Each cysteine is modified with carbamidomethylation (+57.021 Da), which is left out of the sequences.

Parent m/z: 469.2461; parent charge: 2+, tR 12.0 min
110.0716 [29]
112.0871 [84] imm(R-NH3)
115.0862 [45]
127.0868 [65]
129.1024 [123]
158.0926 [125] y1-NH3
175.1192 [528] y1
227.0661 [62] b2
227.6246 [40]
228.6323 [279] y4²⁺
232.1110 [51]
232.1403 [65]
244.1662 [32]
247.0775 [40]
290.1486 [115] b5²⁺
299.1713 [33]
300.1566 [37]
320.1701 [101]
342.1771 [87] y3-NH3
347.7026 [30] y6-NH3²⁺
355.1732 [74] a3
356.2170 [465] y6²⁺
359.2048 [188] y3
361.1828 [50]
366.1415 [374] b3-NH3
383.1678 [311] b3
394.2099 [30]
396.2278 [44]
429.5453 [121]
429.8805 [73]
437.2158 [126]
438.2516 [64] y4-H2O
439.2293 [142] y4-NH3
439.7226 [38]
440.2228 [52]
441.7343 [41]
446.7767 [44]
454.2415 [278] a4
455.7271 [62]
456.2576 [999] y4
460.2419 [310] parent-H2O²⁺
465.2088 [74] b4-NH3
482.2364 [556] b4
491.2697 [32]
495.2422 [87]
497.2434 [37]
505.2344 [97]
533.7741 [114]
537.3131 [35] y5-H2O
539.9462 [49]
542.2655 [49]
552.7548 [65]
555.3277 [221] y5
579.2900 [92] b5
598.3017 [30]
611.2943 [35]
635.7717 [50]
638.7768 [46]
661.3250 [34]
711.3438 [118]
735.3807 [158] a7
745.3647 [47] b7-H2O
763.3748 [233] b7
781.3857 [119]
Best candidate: [-17.0265]-QDRVPPSR
Confidence: 0.99
Runners-up: n/a
Chemical formula: C39H64N14O13 | Calculated mass: 936.4777 Da | Precursor mass error: -0.1 ppm | Explained intensity: 72% | Bond coverage: 5 of 7 | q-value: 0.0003 | Protein match: Fibronectin (Fn1, P11276) | Protein positions: 1493-1500 | Organism: Mus musculus

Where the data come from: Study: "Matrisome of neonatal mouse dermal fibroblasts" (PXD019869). The specimen is from Mus musculus. Experimental condition: material: extracellular matrix deposited by neonatal dermal fibroblasts; genotype: wild type; extract: decellularized matrix, urea solubilized, deglycosylated, Lys-C/trypsin digest. Digestion of the proteins employed trypsin. Data were collected on LTQ Orbitrap Velos.